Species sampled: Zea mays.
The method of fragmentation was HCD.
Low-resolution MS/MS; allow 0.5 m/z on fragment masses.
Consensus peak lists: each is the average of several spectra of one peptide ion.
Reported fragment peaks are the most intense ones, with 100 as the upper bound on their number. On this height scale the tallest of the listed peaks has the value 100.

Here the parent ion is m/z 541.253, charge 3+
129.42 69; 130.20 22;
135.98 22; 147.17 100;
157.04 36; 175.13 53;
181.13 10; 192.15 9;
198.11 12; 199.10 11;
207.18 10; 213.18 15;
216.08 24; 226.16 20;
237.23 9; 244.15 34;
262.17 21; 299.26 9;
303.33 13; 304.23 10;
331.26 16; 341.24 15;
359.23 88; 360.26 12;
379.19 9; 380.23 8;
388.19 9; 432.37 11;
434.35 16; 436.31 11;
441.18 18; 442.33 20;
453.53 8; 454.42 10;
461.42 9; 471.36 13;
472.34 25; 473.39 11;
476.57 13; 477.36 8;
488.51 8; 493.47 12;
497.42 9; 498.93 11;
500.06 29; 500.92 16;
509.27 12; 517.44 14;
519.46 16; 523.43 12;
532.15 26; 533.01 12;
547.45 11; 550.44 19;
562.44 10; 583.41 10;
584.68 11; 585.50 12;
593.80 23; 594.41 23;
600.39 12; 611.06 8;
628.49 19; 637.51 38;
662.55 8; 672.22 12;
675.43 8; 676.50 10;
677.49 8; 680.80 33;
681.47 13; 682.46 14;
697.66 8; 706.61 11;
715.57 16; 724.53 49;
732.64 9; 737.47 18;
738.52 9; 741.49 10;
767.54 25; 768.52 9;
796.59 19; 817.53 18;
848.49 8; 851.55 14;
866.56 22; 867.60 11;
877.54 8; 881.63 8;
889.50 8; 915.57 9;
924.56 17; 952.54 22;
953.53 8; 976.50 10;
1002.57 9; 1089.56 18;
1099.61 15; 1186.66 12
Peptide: SSSSSSFTNHQLPDK, probability 99%
Formula: C67H104N20O27 | Calculated mass: 1620.7380 Da | Order taken from the database: P13-D14
Marked peaks:
mz,ion
147.17,y1
157.04,b2-H2O
175.13,b2
244.15,b3-H2O or y2-H2O
262.17,y2 or b3
341.24,y3-H2O
359.23,y3
360.26,y3 M+1
436.31,b5
472.34,y4
473.39,y4 M+1
550.44,y9²⁺
583.41,y5-NH3
593.80,y10²⁺
600.39,y5
637.51,y11²⁺
680.80,y12²⁺ or b13²⁺
724.53,y13²⁺
737.47,y6
851.55,y7
952.54,y8
953.53,y8 M+1
1099.61,y9
1186.66,y10